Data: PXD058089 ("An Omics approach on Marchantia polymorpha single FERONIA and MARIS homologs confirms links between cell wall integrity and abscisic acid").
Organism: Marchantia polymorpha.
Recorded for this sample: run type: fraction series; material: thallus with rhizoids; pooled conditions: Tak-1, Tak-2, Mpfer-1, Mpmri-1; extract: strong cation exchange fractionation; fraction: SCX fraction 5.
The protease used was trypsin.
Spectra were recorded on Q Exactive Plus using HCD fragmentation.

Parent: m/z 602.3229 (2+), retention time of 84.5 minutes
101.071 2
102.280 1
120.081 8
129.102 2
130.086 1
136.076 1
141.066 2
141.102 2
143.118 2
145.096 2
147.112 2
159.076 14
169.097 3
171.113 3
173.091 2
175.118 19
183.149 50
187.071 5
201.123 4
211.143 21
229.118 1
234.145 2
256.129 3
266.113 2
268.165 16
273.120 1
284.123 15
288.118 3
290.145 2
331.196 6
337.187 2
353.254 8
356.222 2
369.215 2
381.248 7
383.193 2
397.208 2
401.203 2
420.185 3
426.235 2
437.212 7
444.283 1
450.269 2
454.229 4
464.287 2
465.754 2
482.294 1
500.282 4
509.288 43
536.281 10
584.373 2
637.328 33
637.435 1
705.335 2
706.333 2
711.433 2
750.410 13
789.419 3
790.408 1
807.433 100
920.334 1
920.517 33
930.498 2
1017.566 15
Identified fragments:
y1+ +R 175.118
y2+ +D 290.145
y3+ +F 437.212
y4+ +V 536.281
y5+ +T 637.328
y6+ +L 750.410
y7+ +G 807.433
y8+ +L 920.517
y9+ +P 1017.566
y9++ 509.288
b2+ +DA 187.071
b3+ +P 284.123
b4+ +L 397.208
b5+ +G 454.229
y2-NH3+ 273.120
y3-NH3+ 420.185
y7-H2O+ 789.419
y7-NH3+ 790.408
y9-H2O++ 500.282
b3-H2O+ 266.113
a2+ 159.076
a3+ 256.129
a4+ 369.215
a5+ 426.235
internal AP-CO 141.102
internal LG-CO 143.118
internal AP 169.097
internal LG 171.113
internal PL-CO 183.149
internal TV 201.123
internal PL 211.143
internal PLG 268.165
internal PLGL 381.248
internal PLGLT 482.294
imm(F) 120.081
Call: DAPLGLTVFDR (99%)
Formula: C54H86N14O17; Monoisotopic mass: 1202.6295 Da; Mass error: +1.4 ppm; Backbone bonds with an ion: 9 of 10; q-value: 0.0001